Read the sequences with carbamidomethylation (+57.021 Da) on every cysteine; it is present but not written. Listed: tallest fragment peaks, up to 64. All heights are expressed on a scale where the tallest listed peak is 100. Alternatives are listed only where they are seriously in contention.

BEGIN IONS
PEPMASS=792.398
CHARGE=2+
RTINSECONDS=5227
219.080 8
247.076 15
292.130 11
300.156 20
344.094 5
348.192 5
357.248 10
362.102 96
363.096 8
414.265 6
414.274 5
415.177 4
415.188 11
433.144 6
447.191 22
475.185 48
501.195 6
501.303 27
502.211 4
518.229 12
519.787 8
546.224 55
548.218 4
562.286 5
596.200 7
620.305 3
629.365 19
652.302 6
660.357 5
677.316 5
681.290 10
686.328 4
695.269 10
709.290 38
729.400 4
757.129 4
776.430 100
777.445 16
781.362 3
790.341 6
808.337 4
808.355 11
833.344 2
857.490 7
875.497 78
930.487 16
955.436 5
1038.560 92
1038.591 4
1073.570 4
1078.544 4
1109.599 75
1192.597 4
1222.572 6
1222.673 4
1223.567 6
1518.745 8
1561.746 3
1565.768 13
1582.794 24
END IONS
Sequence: DMDIAYVFQSGPLK
Assignment confidence: secure
Chemical formula: C72H110N16O22S
Calculated monoisotopic mass: 1582.7701 Da
Share of listed intensity explained: 77%
Stretches of unproven order: D1-M2, P12-K14
Labelled peaks: 357.248 y3, 414.274 y4, 501.303 y5, 629.365 y6, 776.430 y7, 875.497 y8, 1038.560 y9, 519.787 y9^2, 1109.599 y10, 1222.673 y11, 247.076 b2, 362.102 b3, 475.185 b4, 546.224 b5, 709.290 b6, 808.355 b7, 955.436 b8, 857.490 y8-H2O, 660.357 y12-H2O^2, 344.094 b3-H2O, 790.341 b7-H2O, 219.080 a2, 447.191 a4, 518.229 a5, 681.290 a6, 300.156 internal DIA, 348.192 internal IAY

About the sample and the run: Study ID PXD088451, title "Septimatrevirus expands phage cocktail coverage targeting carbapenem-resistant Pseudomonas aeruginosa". Digested with trypsin. Measured on timsTOF HT.